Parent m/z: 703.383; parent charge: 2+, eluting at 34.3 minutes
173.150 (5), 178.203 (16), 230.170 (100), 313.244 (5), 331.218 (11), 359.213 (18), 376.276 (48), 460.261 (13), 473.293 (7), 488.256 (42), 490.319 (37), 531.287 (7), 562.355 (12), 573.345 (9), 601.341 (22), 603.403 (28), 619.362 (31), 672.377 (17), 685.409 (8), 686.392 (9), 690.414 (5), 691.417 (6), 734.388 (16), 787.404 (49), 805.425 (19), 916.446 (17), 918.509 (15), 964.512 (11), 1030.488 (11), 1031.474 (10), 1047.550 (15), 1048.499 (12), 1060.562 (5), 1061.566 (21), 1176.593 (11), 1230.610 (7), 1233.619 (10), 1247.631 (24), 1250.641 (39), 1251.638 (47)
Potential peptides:
1. (+229.16)-EELADENK(+229.16) (99%)
Mods: a TMT 6/10/11-plex tag on the N-terminus and a TMT 6/10/11-plex tag on K8
Formula: C54[13C]8H102N12[15N]2O22
Monoisotopic mass: 1404.7502 Da
Share of listed intensity explained: 63%
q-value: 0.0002
Neutral mass: 1404.751 Da
Stretches of unproven order: none
Ions assigned:
tag ion 230.170
a1 331.218
b1 359.213
y1 376.276
a2 460.261
y2-NH3 473.293
b2 488.256
y2 490.319
a3 573.345
b3 601.341
y3 619.362
b4 672.377
y4 734.388
b5 787.404
y5 805.425
b6 916.446
y6 918.509
b7 1030.488
y7 1047.550

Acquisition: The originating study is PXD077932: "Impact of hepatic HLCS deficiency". Taxon: Mus musculus. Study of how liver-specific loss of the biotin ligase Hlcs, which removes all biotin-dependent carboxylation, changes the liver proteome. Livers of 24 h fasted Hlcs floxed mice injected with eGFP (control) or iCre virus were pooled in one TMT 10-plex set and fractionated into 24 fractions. Experimental condition: run type: fraction series; material: liver; genotype: Hlcs floxed; time: 24 h fasted; tmt mix: eGFP-injected control and iCre-injected Hlcs liver knockout; fraction: 5. Proteolytic enzyme: trypsin. Instrument: Orbitrap Fusion Lumos (fragmentation by HCD).